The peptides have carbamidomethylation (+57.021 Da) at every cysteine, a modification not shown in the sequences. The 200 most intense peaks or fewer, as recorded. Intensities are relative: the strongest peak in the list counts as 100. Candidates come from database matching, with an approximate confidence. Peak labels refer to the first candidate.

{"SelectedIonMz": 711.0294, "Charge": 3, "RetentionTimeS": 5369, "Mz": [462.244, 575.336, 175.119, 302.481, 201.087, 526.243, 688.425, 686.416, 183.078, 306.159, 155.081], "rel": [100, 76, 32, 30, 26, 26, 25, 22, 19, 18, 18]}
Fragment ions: y1 (175.119) | b2-H2O (183.078) | b2 (201.087) | y2 (306.159) | y4 (462.244) | b5-H2O (526.243) | y5 (575.336) | y6 (688.425)
Interpretation: EALTEIEAGATNDQLLGVMR - 0.90
Mods: none
Monoisotopic mass: 2130.0627 Da
Precursor mass error: +1.7 ppm
Bonds covered: 6 of 19
Order not shown by the fragments: E1-A2, L3-Q14, G17-V18

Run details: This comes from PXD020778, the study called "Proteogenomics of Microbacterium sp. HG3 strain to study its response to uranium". Species of origin: Microbacterium sp. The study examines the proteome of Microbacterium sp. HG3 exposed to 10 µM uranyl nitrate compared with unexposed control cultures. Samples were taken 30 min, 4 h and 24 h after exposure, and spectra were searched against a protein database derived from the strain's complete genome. Recorded for this sample: strain: HG3. The protease here was trypsin. Which instrument? Q Exactive HF.